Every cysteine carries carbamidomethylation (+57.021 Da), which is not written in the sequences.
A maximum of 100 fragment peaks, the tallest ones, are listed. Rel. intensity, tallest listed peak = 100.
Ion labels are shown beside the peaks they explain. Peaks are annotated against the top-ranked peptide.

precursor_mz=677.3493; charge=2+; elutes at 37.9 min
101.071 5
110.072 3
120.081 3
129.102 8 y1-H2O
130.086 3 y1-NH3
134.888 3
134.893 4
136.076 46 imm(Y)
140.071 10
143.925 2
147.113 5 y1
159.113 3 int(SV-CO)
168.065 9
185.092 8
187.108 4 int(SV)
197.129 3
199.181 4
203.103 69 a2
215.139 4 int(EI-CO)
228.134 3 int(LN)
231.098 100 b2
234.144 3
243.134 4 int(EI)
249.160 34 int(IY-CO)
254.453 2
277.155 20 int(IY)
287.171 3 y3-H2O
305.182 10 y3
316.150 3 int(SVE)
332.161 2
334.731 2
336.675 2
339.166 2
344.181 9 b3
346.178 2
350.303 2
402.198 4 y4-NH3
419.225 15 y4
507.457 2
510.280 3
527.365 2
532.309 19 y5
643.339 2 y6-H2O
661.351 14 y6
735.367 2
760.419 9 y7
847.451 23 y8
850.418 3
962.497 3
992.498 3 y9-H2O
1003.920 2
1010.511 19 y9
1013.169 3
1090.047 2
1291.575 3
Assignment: TEIYSVELNGTK
Confidence in the match: very high, 99%
Runners-up: none close
Modified residues: none
Error: +1.2 ppm
Share of listed intensity explained: 82%
Backbone bonds with an ion: 9 of 11
Protein's organism: Mus musculus
Observed mass: 1352.684 Da

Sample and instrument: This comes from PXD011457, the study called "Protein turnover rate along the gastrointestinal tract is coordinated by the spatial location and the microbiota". This one is from Mus musculus. Conditions of this sample: treatment: germ-free. Proteolysis: trypsin. Frag. method: HCD.